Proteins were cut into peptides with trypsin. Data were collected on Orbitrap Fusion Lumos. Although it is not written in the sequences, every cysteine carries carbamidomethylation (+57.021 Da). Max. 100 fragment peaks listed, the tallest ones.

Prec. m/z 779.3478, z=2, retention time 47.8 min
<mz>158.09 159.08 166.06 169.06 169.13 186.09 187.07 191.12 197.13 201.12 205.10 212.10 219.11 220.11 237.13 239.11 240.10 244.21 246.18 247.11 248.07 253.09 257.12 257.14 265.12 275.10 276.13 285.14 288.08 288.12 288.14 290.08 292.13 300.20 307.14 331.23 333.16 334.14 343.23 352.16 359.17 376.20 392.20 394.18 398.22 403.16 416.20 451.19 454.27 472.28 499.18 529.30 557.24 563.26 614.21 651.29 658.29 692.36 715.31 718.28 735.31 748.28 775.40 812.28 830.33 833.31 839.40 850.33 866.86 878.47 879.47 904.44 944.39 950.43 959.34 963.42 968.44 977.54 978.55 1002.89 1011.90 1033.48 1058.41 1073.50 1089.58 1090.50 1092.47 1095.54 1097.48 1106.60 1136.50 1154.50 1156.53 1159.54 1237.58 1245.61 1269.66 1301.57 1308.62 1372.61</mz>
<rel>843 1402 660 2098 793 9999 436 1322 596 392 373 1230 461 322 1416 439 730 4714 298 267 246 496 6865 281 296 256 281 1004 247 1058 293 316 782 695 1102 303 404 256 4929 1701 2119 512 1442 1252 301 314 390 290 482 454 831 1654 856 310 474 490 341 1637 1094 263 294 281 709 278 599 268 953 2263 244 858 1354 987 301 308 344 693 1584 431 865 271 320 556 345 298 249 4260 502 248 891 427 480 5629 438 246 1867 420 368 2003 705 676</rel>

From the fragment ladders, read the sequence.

With a charge of 2+, the precursor at m/z 779.3478 amounts to 1556.681 Da as a neutral molecule.

y series, reading in from the C-terminus, initial value water plus a proton (19.018):
y2 246.18: +227.16 = tentatively K + V, order unknown
y3 343.23: +97.05 = P
y4 472.28: +129.05 = E
y5 529.30: +57.02 = G
y6 692.36: +163.06 = Y
y7 839.40: +147.04 = M(+15.99)
y8 968.44: +129.04 = E
y9 1097.48: +129.04 = E
y10 1154.50: +57.02 = G
y11 1301.57: +147.07 = F
y12 1372.61: +71.04 = A
From the last y ion up to MH+: 185.08 = tentatively A + N, or G + Q, order unknown

b series, N-terminal residue first, counted from a proton (1.007):
b2 186.09: +185.08 = tentatively A + N, or G + Q, order unknown
b3 257.12: +71.03 = A

Reading, N- to C-terminus: (185.08 Da)AFGEEM[Oxidation]YGEP(227.16 Da) (unresolved stretches are given as masses).

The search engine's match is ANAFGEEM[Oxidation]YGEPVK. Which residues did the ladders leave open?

185.08: AN, 185.080 by calculation
227.16: VK, 227.163 by calculation
Calculated mass 1556.682 Da; observed 1556.681 Da.

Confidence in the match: near certain, 99%
Explained peaks: a2 158.09, b2-NH3 169.06, int(PV-CO) 169.13, b2 186.09, int(GE) 187.07, int(AF-CO) 191.12, int(PV) 197.13, int(FG) 205.10, int(AF) 219.11, b3-H2O 239.11, b3-NH3 240.10, y2 246.18, b3 257.12, int(AFG) 276.13, int(NAF) 333.16, int(FGE) 334.14, y3 343.23, y4-H2O 454.27, y4 472.28, y5 529.30, y11++ 651.29, y6 692.36, y7-CH4SO 775.40, y7 839.40, y8-CH4SO 904.44, y8-H2O 950.43, y8 968.44, y9-CH4SO 1033.48, y10-CH4SO 1090.50, y9 1097.48, y10-H2O 1136.50, y10 1154.50, y11-CH4SO 1237.58, y11 1301.57, y12 1372.61
Probable second peptide in the scan: SAEYQVYQQQALK, 2+, precursor 778.39. Ions: b2 159.08, b3 288.12, y3 331.23, y7 878.47, y8 977.54